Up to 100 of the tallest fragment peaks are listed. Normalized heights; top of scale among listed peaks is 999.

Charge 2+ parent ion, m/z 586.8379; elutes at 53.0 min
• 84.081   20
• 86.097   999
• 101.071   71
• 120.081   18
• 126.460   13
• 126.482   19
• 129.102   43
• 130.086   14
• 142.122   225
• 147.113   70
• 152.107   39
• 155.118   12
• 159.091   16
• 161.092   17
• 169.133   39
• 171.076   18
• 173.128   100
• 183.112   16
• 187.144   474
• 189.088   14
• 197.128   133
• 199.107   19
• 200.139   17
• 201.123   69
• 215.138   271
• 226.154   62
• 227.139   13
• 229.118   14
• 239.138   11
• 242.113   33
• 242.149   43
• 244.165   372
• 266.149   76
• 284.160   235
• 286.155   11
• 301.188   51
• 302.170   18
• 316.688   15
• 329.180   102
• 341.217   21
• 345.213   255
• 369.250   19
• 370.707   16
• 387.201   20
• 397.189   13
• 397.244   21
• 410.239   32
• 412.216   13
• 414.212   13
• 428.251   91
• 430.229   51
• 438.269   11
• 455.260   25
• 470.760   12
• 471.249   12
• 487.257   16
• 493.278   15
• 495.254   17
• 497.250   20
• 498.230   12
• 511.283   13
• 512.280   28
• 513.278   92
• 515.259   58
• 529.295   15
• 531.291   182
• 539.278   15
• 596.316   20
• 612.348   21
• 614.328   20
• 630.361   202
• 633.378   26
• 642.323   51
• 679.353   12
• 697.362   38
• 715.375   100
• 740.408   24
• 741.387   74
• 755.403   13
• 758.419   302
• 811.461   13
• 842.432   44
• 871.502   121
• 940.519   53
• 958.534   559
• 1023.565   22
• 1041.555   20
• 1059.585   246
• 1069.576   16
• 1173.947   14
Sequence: ITSLQVWTPK [99%]
Modified residues: none
Chemical formula: C55H89N13O15
Bond coverage: 9 of 9
Source protein: AA1-like domain-containing protein (SMACR_04579, A0A8S9A4B2)
Taxon: Sordaria macrospora
Residues whose order the peaks leave open: none
Peak annotations: 84.081 imm(K-NH3), 86.097 imm(L/I), 101.071 imm(Q), 129.102 y(1)-H2O, 130.086 y(1)-NH3, 147.113 y(1), 159.091 imm(W), 161.092 internal TS-CO, 171.076 internal TS-H2O, 173.128 internal SL-CO, 183.112 internal SL-H2O, 187.144 a(2), 189.088 internal TS, 197.128 b(2)-H2O, 199.107 internal TP, 201.123 internal SL, 215.138 b(2), 226.154 y(2)-H2O, 227.139 y(2)-NH3, 242.149 internal LQ, 244.165 y(2), 284.160 b(3)-H2O, 286.155 internal VW, 302.170 b(3), 329.180 internal SLQ, 341.217 internal LQV, 345.213 y(3), 370.707 y(6)-H2O²⁺, 387.201 internal VWT, 397.244 b(4)-H2O, 414.212 internal QVW, 428.251 internal SLQV, 430.229 internal TSLQ, 470.760 y(8)-H2O²⁺, 513.278 y(4)-H2O, 515.259 internal QVWT, 531.291 y(4), 612.348 y(5)-H2O, 630.361 y(5), 740.408 y(6)-H2O, 741.387 y(6)-NH3, 758.419 y(6), 871.502 y(7), 940.519 y(8)-H2O, 958.534 y(8), 1059.585 y(9)

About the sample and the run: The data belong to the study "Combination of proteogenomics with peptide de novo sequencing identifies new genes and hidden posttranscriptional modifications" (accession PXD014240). The specimen is from Sordaria macrospora. Conditions of this sample: strain: R19027 (wild type); genotype: wild type; genome: PRJNA391581; material: mycelium; time: 7 days; medium: BMM liquid medium; method: trypsin digestion, pH 8. Proteolysis: trypsin.